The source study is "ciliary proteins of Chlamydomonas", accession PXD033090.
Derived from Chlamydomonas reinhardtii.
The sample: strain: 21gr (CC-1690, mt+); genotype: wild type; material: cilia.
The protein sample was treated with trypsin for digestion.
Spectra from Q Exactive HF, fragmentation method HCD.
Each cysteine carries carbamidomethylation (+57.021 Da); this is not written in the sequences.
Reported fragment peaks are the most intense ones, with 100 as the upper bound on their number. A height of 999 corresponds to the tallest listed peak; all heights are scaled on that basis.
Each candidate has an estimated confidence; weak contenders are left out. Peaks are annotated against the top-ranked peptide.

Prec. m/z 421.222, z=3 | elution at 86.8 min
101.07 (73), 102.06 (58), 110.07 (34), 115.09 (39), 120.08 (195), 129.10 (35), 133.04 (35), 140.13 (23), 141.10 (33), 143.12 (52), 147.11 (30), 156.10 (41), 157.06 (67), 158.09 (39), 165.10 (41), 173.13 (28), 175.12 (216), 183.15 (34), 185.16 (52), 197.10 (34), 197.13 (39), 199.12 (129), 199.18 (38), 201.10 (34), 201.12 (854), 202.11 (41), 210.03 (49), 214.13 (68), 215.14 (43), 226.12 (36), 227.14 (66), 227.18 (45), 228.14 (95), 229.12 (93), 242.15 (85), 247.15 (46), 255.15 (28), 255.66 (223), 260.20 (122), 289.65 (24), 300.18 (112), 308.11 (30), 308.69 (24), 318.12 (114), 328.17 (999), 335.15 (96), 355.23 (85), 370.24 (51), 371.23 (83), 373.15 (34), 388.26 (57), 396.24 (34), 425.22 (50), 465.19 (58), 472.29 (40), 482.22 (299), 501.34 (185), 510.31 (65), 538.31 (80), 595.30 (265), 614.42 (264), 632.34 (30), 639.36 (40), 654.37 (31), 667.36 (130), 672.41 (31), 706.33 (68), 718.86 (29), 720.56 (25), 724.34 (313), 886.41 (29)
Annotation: 175.12 = y1 +R | 335.15 = y2 +C | 482.22 = y3 +F | 595.30 = y4 +I | 724.34 = y5 +E | 214.13 = b2 +GR | 328.17 = b3 +N | 425.22 = b4 +P | 538.31 = b5 +L | 667.36 = b6 +E | 158.09 = y1-NH3 | 318.12 = y2-NH3 | 465.19 = y3-NH3 | 706.33 = y5-H2O | 197.10 = b2-NH3 | 300.18 = a3 | 510.31 = a5 | 639.36 = a6 | 308.11 = FC internal | 102.06 = imm(E) | 120.08 = imm(F) | 133.04 = imm(C(cam))
Leading candidate: GRNPLEIFCR
Posterior probability: 99%
Modified residues: only the fixed ones
Formula: C54H88N18O15S
Monoisotopic mass: 1260.6397 Da
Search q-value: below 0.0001
Protein match: MIR domain-containing protein (CHLRE_16g665450v5, A0A2K3CTW4)
Organism: Chlamydomonas reinhardtii
Precursor neutral mass: 1260.644 Da
Order not shown by the fragments: G1-R2